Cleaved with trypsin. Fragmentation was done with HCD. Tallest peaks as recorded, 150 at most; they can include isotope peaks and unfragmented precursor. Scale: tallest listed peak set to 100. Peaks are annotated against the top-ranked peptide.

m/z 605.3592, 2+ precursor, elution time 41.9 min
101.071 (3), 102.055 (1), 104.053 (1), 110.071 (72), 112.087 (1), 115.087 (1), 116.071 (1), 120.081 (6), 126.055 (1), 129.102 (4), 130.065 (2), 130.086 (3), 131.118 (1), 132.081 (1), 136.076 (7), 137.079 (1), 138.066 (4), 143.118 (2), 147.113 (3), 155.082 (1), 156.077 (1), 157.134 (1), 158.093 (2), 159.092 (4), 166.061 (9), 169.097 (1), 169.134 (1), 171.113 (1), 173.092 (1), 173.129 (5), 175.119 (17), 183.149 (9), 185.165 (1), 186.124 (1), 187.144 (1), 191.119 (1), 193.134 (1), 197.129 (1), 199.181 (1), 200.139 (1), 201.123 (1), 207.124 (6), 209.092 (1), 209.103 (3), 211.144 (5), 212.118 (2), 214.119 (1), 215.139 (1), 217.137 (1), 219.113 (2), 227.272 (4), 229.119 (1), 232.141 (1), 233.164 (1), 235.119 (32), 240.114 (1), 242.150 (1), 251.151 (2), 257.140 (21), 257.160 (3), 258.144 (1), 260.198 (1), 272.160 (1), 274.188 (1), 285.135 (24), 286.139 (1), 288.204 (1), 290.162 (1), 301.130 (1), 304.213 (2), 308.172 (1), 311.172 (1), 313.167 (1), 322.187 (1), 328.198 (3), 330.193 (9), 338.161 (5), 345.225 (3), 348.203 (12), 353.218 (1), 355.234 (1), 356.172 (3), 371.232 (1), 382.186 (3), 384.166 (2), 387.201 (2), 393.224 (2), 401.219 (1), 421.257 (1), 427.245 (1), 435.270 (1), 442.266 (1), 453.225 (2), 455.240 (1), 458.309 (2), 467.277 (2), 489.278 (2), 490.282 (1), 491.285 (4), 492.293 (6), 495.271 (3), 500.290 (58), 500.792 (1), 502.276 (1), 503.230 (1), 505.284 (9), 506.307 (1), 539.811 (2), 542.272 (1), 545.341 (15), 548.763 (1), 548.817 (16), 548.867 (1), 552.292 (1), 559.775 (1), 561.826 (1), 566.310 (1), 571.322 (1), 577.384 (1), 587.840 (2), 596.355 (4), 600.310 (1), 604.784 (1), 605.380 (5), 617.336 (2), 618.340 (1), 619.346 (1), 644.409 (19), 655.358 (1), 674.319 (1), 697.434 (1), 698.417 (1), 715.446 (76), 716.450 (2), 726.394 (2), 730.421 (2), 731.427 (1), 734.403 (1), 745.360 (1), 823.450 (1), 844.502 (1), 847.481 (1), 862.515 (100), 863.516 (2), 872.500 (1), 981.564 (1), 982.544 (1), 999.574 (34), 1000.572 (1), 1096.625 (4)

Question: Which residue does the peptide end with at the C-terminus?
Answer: R, that is, arginine.

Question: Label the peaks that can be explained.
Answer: 862.515 -> y8, 715.446 -> y7, 110.071 -> immonium H, 500.290 -> y9^2, 999.574 -> y9, 235.119 -> internal PH, 285.135 -> internal HF, 257.140 -> internal HF-28, 644.409 -> y6, 175.119 -> y1, 548.817 -> y10^2, 545.341 -> y5, 348.203 -> b3, 330.193 -> b3-18, 183.149 -> a2, 120.081 -> immonium F, 207.124 -> internal PH-28, 173.129 -> internal SI-28, 211.144 -> b2, 1096.625 -> y10, 596.355 -> p-18^2, 491.285 -> y9-18^2, 345.225 -> y3, 356.172 -> internal HFA, 495.271 -> b4, 257.160 -> y2-17, 382.186 -> internal PHF, 328.198 -> y3-17, 458.309 -> y4, 863.516 -> y8 isotope, 143.118 -> internal AV-28, 539.811 -> y10-18^2, 716.450 -> y7 isotope, 158.093 -> y1-17, 467.277 -> a4, 219.113 -> internal FA, 453.225 -> internal PHFA, 500.792 -> y9^2 isotope, 274.188 -> y2, 258.144 -> internal AVS, 171.113 -> internal AV, 455.240 -> internal HFAV, 844.502 -> y8-18, 552.292 -> internal PHFAV, 201.123 -> internal SI, 112.087 -> immonium R-17, 1000.572 -> y9 isotope, 371.232 -> internal AVSI, 982.544 -> y9-17, 193.134 -> b2-18, 698.417 -> y7-17, 272.160 -> internal SIA, 191.119 -> internal FA-28, 734.403 -> b7-18, 981.564 -> y9-18, 697.434 -> y7-18, 847.481 -> b8-18, 286.139 -> internal HF isotope, 566.310 -> b5

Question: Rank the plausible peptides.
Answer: LPHFAVSIAVR, probability 99%

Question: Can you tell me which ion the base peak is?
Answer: The ion y8 accounts for m/z 862.515: the last 8 residues (FAVSIAVR), charge 1+.

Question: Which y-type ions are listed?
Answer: y1, y2, y3, y4, y5, y6, y7, y8, y9 and y10.

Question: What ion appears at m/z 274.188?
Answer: The ion observed at m/z 274.188 is y2. It represents the last 2 residues (VR), charge 1+.